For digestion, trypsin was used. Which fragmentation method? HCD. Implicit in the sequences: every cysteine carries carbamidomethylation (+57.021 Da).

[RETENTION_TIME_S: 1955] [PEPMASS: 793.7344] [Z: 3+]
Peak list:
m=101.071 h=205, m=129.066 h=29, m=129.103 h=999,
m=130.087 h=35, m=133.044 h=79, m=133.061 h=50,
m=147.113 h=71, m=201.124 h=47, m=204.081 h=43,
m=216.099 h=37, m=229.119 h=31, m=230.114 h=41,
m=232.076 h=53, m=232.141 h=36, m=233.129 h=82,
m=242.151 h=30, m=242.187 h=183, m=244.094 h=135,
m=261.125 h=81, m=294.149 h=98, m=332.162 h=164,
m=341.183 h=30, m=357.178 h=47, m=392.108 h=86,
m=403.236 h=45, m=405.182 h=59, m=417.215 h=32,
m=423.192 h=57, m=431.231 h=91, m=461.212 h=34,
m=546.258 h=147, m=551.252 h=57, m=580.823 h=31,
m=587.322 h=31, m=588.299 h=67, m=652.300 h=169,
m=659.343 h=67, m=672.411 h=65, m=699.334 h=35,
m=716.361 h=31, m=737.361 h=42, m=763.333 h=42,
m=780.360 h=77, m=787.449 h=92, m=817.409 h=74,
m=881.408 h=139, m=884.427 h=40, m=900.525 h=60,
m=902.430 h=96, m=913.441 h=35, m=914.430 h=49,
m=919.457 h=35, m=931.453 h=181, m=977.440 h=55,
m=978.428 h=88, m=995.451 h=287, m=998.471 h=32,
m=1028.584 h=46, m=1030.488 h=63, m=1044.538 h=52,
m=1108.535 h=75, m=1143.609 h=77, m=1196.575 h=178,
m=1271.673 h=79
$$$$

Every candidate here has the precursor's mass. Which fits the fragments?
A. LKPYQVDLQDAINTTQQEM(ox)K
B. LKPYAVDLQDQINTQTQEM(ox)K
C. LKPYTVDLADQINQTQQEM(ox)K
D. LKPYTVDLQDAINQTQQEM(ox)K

Select B (LKPYAVDLQDQINTQTQEM(ox)K). The number of matched b and y ions is 10 for A, 15 for B, 6 for C and 7 for D.

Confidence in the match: almost certain, 99%
What each peak is:
- 129.103: y1-H2O
- 995.451: y8
- 101.071: Imm-Q
- 242.187: b2
- 931.453: y8-CH4SO
- 652.300: y5
- 332.162: internal PYA
- 546.258: y9-NH3(2+)
- 881.408: y7
- 294.149: y2
- 431.231: internal PYAV
- 978.428: y8-NH3
- 1271.673: b11
- 1143.609: b10
- 780.360: y6
- 1108.535: y9
- 817.409: y7-CH4SO
- 147.113: y1
- 659.343: internal PYAVDL
- 588.299: y5-CH4SO
- 672.411: b6
- 900.525: b8
- 405.182: y3-H2O
- 423.192: y3
- 551.252: y4
- 977.440: y8-H2O
- 1044.538: y9-CH4SO
- 357.178: internal DLQ
- 1028.584: b9
- 763.333: y6-NH3
- 130.087: y1-NH3
- 716.361: y6-CH4SO